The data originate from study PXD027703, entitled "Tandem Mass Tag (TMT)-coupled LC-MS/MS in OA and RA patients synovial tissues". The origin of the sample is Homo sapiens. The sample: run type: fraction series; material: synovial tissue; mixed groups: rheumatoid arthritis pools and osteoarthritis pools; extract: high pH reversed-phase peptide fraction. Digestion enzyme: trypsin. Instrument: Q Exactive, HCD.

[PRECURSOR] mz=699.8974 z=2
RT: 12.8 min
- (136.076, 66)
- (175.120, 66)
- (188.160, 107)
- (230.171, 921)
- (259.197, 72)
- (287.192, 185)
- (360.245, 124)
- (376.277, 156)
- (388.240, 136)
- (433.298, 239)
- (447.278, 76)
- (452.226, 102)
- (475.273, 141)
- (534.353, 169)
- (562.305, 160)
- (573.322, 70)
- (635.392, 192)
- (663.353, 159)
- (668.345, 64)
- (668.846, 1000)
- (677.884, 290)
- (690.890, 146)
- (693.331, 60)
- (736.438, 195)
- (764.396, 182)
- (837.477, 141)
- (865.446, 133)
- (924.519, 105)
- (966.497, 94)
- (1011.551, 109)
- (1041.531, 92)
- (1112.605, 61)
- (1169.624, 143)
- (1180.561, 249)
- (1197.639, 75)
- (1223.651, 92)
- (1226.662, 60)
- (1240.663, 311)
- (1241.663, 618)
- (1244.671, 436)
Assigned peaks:
mz,ion
230.171,whole tag
259.197,a1
287.192,b1
360.245,a2
376.277,y1
388.240,b2
433.298,y2
447.278,a3
475.273,b3
562.305,b4
635.392,y4
663.353,b5
690.890,p-H2O^2
736.438,y5
764.396,b6
865.446,b7
924.519,y7
966.497,b8
1011.551,y8
1112.605,y9
Best candidate: (tmt)-GTSSTTTTGK(tmt), almost certain, 99%
Elemental formula: C52[13C]8H105N13[15N]2O22; Source protein: Plasminogen (PLG, P00747); Residues the ladder does not order: none